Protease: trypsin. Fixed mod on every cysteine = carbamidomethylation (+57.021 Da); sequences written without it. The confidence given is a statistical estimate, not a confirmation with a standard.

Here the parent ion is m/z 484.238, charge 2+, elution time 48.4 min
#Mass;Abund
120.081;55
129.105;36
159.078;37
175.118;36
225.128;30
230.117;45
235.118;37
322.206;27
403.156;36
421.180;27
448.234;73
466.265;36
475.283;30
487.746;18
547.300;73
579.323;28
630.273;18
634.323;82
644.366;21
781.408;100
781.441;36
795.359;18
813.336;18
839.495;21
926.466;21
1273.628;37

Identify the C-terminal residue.
R (arginine).

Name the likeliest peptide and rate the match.
DAFSVWSR - confident, 99%

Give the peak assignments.
175.118  y1 +R
448.234  y3 +WS
547.300  y4 +V
634.323  y5 +S
781.408  y6 +F
421.180  b4
403.156  b4-18
159.078  a2
120.081  imm. F

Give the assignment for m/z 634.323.
Ion y5 is the peak at m/z 634.323: the last 5 residues (SVWSR), charge 1+.

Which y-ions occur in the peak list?
y1, y3, y4, y5 and y6.

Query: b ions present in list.
b4.

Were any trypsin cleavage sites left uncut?
Zero missed sites.